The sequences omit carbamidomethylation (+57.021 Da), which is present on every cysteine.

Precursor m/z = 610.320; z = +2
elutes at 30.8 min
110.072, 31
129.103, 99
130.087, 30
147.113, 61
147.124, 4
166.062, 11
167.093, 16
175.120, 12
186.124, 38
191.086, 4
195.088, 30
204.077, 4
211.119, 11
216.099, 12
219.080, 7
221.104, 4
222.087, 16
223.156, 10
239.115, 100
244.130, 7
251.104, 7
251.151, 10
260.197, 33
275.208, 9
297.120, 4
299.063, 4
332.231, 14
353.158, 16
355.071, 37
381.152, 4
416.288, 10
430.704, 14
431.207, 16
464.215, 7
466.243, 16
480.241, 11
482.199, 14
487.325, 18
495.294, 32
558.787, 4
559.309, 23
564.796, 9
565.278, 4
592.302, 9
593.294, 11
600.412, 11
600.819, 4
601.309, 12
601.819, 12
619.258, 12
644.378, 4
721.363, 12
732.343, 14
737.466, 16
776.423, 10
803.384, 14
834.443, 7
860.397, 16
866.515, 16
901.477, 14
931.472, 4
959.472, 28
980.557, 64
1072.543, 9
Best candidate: THNEHLAGVLK isolated at M+1
Confidence in the match: 90%
Modified residues: none
Elemental formula: C53H87N17O16
Theoretical neutral mass: 1217.6517 Da
Share of listed intensity explained: 64%
Taxon: Homo sapiens
Order not fixed by the main ion series: none
Matched peaks: 110.072 -> H immonium; 129.103 -> y1-H2O; 130.087 -> y1-NH3; 147.113 -> y1; 211.119 -> a2; 221.104 -> b2-H2O; 223.156 -> int(HL-CO); 239.115 -> b2; 251.151 -> int(HL); 260.197 -> y2; 353.158 -> b3; 381.152 -> int(HNE); 416.288 -> y4; 430.704 -> b8++; 431.207 -> b8++ isotope; 480.241 -> b9++; 482.199 -> b4; 487.325 -> y5; 559.309 -> y10++; 600.412 -> y6; 619.258 -> b5; 732.343 -> b6; 737.466 -> y7; 803.384 -> b7; 860.397 -> b8; 866.515 -> y8; 931.472 -> a9; 959.472 -> b9; 980.557 -> y9; 1072.543 -> b10

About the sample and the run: The sample was obtained from Homo sapiens. Conditions of this sample: material: cell line. Peptides were produced with trypsin as the protease. Fragmentation type: HCD.